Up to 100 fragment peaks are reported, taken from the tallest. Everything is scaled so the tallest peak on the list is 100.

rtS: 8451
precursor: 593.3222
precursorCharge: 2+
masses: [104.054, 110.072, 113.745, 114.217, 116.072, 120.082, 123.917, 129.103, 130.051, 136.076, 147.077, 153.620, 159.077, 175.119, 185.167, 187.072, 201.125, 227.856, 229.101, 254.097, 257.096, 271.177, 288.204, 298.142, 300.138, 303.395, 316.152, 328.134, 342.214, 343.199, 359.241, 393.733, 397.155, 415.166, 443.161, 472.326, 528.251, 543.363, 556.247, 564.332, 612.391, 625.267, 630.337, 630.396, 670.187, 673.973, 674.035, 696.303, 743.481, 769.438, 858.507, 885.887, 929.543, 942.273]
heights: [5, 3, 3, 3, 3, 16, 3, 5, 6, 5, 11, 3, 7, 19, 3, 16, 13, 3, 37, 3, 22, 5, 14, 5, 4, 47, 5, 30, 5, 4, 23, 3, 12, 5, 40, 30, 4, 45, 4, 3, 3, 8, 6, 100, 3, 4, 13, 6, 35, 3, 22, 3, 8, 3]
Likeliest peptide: C[Pyro-carbamidomethyl]IADLSALALR, 75%
Assigned peaks:
159.077 SA internal
175.119 y1
187.072 AD internal
201.125 LS internal
229.101 a2
257.096 b2
271.177 y2-NH3
288.204 y2
298.142 DLS-H2O internal
300.138 a3
316.152 DLS internal
328.134 b3
342.214 y3-NH3
343.199 SALA internal
359.241 y3
415.166 a4
443.161 b4
472.326 y4
528.251 a5
543.363 y5
556.247 b5
612.391 y6-H2O
625.267 b6-H2O
630.396 y6
696.303 b7-H2O
743.481 y7
858.507 y8
929.543 y9

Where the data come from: Organism of origin: Drosophila melanogaster. Protein digestion was performed with trypsin. Fragmentation was done with HCD.